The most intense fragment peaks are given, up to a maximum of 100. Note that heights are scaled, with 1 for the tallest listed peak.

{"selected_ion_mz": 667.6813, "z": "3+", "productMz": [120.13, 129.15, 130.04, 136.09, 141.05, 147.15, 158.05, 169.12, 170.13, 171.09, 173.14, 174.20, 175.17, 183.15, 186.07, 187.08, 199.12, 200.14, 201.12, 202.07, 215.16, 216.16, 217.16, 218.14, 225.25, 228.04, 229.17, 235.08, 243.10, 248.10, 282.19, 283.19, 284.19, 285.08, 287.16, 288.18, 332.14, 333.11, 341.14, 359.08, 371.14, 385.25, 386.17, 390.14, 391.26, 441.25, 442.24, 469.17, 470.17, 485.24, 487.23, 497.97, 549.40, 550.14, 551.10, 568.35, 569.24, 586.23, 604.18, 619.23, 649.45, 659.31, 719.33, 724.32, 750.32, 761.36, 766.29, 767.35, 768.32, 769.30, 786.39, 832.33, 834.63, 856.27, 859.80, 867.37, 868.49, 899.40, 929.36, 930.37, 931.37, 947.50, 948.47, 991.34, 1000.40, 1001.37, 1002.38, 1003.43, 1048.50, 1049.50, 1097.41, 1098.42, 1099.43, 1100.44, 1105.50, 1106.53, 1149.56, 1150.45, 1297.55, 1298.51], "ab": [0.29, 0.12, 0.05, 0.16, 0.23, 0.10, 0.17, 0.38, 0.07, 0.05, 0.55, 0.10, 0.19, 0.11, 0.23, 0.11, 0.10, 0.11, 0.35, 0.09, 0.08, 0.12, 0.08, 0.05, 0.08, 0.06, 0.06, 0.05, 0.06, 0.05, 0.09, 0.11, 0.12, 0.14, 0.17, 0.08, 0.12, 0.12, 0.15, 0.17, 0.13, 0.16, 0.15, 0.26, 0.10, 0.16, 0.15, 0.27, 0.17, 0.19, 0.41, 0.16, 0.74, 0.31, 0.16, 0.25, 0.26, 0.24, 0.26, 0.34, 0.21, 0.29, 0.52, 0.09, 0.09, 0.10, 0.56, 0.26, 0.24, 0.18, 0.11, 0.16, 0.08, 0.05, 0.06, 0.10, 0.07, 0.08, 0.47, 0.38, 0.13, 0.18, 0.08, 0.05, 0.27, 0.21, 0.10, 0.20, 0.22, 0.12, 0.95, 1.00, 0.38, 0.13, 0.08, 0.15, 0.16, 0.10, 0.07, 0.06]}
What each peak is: nothing assigned
Match: none found
Neutral mass: 2000.022 Da

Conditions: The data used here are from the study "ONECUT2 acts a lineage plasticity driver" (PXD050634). The biological source of the sample is Homo sapiens. Sample conditions: treatment: Myc-Trap pull-down (bait ONECUT2-myc); extract: Myc-Trap immunoprecipitate, in-gel tryptic digest. Enzymatic digestion was performed using trypsin. MS used: Orbitrap Fusion Lumos. Fragment masses are of low resolution, good to about 0.5 m/z.